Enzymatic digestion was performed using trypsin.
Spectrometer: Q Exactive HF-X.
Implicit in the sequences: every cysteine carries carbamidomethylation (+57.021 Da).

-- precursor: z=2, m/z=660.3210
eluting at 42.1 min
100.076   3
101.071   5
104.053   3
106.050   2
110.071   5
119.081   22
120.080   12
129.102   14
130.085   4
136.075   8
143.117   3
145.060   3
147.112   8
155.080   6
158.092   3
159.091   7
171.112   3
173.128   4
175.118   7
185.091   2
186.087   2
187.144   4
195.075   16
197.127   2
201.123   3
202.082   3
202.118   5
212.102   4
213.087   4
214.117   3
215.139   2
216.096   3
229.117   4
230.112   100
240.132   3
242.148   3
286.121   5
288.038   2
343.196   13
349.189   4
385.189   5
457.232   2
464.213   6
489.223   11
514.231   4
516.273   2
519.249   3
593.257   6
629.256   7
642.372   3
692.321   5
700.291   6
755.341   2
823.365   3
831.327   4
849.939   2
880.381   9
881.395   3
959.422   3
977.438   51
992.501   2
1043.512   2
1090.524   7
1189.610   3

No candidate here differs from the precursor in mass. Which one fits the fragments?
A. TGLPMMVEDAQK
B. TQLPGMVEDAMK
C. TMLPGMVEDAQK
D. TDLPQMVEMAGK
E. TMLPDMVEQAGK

B
How many b and y ions does each candidate match? 1 for A, 12 for B, 1 for C, 1 for D and 1 for E.

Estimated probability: 0.99
Peak annotations: [(101.071, "Imm-Q"), (104.053, "Imm-M"), (129.102, "y1-18"), (130.085, "y1-17"), (147.112, "y1"), (155.080, "int(PG)"), (201.123, "int(VE-28)"), (202.118, "a2"), (212.102, "b2-18"), (213.087, "b2-17"), (229.117, "int(VE)"), (230.112, "b2"), (242.148, "int(QL)"), (286.121, "int(PGM)"), (343.196, "b3"), (349.189, "y3"), (385.189, "int(PGMV)"), (464.213, "y4"), (489.223, "y9^2"), (514.231, "int(PGMVE)"), (593.257, "y5"), (629.256, "int(PGMVED)"), (692.321, "y6"), (823.365, "y7"), (880.381, "y8"), (959.422, "y9-18"), (977.438, "y9"), (1090.524, "y10")]